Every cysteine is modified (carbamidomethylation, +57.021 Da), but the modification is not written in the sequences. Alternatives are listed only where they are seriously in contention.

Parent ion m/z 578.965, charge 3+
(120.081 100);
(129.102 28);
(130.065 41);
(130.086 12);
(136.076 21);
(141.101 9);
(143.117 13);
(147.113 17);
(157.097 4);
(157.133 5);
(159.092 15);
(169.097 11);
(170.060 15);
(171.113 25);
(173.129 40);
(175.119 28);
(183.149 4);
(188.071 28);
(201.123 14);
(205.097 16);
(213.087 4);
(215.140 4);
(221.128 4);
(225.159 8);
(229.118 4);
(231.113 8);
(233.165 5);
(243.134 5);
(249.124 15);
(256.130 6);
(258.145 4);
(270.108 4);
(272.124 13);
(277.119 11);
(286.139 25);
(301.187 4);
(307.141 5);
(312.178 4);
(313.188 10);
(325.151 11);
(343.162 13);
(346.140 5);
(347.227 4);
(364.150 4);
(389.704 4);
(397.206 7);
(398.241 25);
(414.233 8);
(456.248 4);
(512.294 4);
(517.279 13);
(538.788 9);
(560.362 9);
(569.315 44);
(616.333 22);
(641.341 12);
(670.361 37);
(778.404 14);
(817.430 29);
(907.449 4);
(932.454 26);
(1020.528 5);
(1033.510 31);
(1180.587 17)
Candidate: IGVDGLFTDFTGSLHR (confidence 0.99)
Elemental formula: C78H119N21O24
Bonds covered: 10 of 15
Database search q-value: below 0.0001
Order taken from the database: I1-G2, V3-L6, S13-L14
Explained peaks: 120.081 (F immonium), 569.315 (y5+), 670.361 (y6+), 1033.510 (y9+), 817.430 (y7+), 175.119 (y1+), 932.454 (y8+), 171.113 (b2+), 286.139 (internal-DGL), 1180.587 (y10+), 143.117 (a2+), 272.124 (internal-GVD), 346.140 (internal-FTD-H2O), 312.178 (y2+), 512.294 (y4+), 364.150 (internal-FTD), 258.145 (internal-GSL)

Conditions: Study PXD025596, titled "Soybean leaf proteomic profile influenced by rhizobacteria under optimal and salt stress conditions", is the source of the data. The sample was obtained from Glycine max. The sample: material: leaf; setting: growth chamber, vermiculite; time: 28 days after planting. Protease for the digest: trypsin. Acquisition instrument: Q Exactive HF.